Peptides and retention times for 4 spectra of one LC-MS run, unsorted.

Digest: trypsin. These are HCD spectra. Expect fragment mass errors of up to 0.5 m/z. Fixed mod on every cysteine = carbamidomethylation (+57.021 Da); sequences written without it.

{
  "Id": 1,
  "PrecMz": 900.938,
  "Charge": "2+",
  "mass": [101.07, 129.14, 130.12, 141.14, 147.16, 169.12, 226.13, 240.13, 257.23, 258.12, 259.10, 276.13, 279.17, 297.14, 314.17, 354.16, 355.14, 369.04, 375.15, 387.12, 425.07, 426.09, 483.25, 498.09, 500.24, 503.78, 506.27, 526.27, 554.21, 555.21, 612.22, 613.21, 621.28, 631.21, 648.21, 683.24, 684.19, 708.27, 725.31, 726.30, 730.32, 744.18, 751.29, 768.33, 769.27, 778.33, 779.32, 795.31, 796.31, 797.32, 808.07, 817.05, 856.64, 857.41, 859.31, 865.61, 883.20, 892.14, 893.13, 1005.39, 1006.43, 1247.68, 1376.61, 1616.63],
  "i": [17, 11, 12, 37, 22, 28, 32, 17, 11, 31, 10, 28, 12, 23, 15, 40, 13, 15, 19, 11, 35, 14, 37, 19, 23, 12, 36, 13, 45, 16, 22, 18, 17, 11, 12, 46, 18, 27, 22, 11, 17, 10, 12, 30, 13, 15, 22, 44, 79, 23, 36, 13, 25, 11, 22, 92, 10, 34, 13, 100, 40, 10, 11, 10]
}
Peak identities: 147.16 y1 +K, 276.13 y2 +E, 375.15 y3 +V, 506.27 y4 +M, 621.28 y5 +D, 708.27 y6 +S, 795.31 y7 +S, 1005.39 y9 +PL, 1247.68 y11 +EL, 1376.61 y12 +E, 817.05 y14++ +QQ, 865.61 y15++ +P, 169.12 b2 +AP, 297.14 b3 +Q, 425.07 b4 +Q, 554.21 b5 +E, 683.24 b6 +E, 796.31 b7 +L, 129.14 y1-H2O, 258.12 y2-H2O, 808.07 y14-H2O++, 279.17 b3-H2O, 779.32 b7-NH3, 141.14 a2, 526.27 a5, 768.33 a7, 778.33 b7-H2O or y7-NH3, 892.14 precursor-H2O++, 555.21 b5 isotope, 684.19 b6 isotope, 797.32 b7 isotope
Interpretation: APQQEELPLSSDMVEK, 99%
Recorded at 89.8 min

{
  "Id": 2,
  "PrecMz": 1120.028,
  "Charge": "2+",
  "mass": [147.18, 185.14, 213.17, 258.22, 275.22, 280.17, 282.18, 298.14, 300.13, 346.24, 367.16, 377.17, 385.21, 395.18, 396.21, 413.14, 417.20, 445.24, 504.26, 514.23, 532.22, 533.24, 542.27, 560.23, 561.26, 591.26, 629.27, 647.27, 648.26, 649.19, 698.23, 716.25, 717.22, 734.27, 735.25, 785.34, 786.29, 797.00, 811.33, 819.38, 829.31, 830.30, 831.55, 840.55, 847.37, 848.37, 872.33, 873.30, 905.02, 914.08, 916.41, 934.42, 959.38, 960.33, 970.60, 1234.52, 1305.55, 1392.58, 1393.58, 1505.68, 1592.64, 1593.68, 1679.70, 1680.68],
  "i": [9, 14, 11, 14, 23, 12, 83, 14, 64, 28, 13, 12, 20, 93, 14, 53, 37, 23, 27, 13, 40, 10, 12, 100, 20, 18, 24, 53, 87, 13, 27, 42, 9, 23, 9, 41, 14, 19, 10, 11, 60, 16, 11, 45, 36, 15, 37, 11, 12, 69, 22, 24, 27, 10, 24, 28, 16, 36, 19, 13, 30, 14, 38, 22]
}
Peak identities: 147.18 y1 +K, 275.22 y2 +Q, 346.24 y3 +A, 417.20 y4 +A, 504.26 y5 +S, 591.26 y6 +S, 648.26 y7 +G, 785.34 y8 +H, 872.33 y9 +S, 959.38 y10 +S, 1234.52 y13 +SST, 1305.55 y14 +A, 1392.58 y15 +S, 1505.68 y16 +L, 1592.64 y17 +S, 797.00 y17++, 1679.70 y18 +S, 840.55 y18++, 914.08 y19++ +F, 970.60 y20++ +L, 213.17 b2 +DP, 300.13 b3 +S, 413.14 b4 +L, 560.23 b5 +F, 647.27 b6 +S, 734.27 b7 +S, 847.37 b8 +L, 934.42 b9 +S, 905.02 y19-H2O++, 395.18 b4-H2O, 542.27 b5-H2O, 629.27 b6-H2O, 716.25 b7-H2O, 829.31 b8-H2O, 916.41 b9-H2O, 185.14 a2, 385.21 a4, 532.22 a5, 819.38 a8, 396.21 b4-H2O isotope, 561.26 b5 isotope, 649.19 y7 isotope, 717.22 b7-H2O isotope, 735.25 b7 isotope, 786.29 y8 isotope, 830.30 b8-H2O isotope, 848.37 b8 isotope, 873.30 y9 isotope, 960.33 y10 isotope, 1393.58 y15 isotope, 1593.68 y17 isotope, 1680.68 y18 isotope
Interpretation: DPSLFSSLSASSTSSHGSSAAQK, 99%
Recorded at 80.2 min

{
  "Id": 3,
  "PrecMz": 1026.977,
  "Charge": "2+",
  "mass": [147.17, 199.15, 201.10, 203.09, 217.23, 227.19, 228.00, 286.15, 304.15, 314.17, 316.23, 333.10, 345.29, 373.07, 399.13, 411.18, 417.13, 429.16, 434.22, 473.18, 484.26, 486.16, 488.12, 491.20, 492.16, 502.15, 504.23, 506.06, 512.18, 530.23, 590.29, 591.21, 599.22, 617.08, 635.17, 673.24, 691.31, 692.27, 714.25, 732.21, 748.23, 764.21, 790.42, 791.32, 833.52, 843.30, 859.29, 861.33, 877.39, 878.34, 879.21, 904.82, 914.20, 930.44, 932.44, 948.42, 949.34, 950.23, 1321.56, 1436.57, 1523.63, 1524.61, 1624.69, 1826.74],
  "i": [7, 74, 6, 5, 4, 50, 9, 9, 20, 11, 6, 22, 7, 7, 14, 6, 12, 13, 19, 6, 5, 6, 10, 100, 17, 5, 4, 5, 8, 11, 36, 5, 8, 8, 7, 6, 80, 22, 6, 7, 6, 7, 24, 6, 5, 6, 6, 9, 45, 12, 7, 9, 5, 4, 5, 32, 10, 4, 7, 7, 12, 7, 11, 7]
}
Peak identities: 147.17 y1 +K, 333.10 y3 +GE, 434.22 y4 +T, 491.20 y5 +G, 590.29 y6 +V, 691.31 y7 +T, 790.42 y8 +V, 877.39 y9 +S, 948.42 y10 +A, 1321.56 y13 +EED, 1436.57 y14 +D, 1523.63 y15 +S, 1624.69 y16 +T, 1826.74 y18 +SD, 227.19 b2 +IL, 314.17 b3 +S, 429.16 b4 +D, 530.23 b5 +T, 732.21 b7 +SD, 861.33 b8 +E, 316.23 y3-NH3, 417.13 y4-NH3, 473.18 y5-H2O, 673.24 y7-H2O, 930.44 y10-H2O, 904.82 y18-H2O++, 411.18 b4-H2O, 512.18 b5-H2O, 599.22 b6-H2O, 714.25 b7-H2O, 843.30 b8-H2O, 199.15 a2, 286.15 a3, 502.15 a5, 492.16 y5 isotope, 591.21 y6 isotope, 692.27 y7 isotope, 791.32 y8 isotope, 878.34 y9 isotope, 949.34 y10 isotope, 1524.61 y15 isotope
Interpretation: ILSDTSDEEDASVTVGTGEK, 99%
Recorded at 75.7 min

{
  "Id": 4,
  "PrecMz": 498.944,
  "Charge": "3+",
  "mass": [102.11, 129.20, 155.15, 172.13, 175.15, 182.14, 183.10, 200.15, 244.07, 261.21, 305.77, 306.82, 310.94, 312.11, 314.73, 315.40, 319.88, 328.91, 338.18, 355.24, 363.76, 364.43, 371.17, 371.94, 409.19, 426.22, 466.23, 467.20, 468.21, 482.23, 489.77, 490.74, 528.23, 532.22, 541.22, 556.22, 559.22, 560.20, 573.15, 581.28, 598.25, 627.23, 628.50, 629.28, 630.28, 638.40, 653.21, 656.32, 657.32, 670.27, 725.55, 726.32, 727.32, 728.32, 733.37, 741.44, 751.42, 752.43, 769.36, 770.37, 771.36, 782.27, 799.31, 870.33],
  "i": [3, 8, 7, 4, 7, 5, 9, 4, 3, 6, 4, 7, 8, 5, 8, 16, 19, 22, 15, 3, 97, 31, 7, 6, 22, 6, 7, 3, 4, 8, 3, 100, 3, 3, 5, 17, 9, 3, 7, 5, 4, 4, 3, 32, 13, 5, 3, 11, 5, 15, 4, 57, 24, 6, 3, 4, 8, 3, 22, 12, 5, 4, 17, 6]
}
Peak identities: 261.21 y2 +NK, 532.22 y5 +AAE, 629.28 y6 +P, 315.40 y6++, 726.32 y7 +P, 363.76 y7++, 627.23 y12++, 371.17 b3 +LKE, 559.22 b5 +ST, 656.32 b6 +P, 328.91 b6++, 769.36 b7 +I, 482.23 b9++ +PP, 244.07 y2-NH3, 541.22 b5-H2O, 751.42 b7-H2O, 560.20 b5 isotope, 630.28 y6 isotope, 657.32 b6 isotope, 727.32 y7 isotope, 752.43 b7-H2O isotope, 770.37 b7 isotope
Interpretation: LKESTPIPPAAENK, 99%
Recorded at 47.0 min